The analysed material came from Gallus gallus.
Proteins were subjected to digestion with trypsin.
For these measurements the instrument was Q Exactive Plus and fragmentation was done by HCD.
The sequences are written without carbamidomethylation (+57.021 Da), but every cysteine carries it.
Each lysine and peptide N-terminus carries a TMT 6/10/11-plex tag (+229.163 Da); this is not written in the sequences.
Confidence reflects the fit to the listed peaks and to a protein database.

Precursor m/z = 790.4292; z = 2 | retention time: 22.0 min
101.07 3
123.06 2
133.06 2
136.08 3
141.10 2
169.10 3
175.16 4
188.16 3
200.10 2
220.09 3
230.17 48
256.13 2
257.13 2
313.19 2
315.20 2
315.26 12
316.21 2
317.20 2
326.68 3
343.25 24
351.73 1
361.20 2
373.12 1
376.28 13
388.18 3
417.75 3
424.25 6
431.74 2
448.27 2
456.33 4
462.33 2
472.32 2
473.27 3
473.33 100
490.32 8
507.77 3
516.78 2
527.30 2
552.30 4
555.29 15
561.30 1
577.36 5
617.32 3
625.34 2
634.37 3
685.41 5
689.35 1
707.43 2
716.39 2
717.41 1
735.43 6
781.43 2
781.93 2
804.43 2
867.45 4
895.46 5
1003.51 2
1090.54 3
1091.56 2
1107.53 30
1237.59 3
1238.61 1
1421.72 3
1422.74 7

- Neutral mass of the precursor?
  From (m/z − 1.00728) × 2 we get 1578.844 Da.

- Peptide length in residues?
  The peptide has 10 residues.

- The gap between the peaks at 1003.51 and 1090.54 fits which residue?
  Here the gap is 87.03, a match for serine (S) with its residue mass of 87.03.

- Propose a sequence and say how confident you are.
  IFSGTCPDPK
Assignment confidence: confident, 99%

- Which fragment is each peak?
    376.28 y1
  473.33 y2
  685.41 y4
  1003.51 y7
  1090.54 y8
  343.25 b1
  490.32 b2
  577.36 b3
  634.37 b4
  735.43 b5
  895.46 b6
  1107.53 b8
  717.41 b5-H2O
  315.26 a1
  462.33 a2
  707.43 a5
  781.43 prec-H2O 2+
  781.93 prec-NH3 2+
  373.12 internal CPD
  230.17 whole tag

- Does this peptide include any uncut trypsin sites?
  The peptide contains none.

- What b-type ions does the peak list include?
  b1, b2, b3, b4, b5, b6 and b8.

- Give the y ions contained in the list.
  y1, y2, y4, y7 and y8.

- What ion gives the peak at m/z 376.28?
  The ion observed at m/z 376.28 is y1. It represents the last residue (K), charge 1+.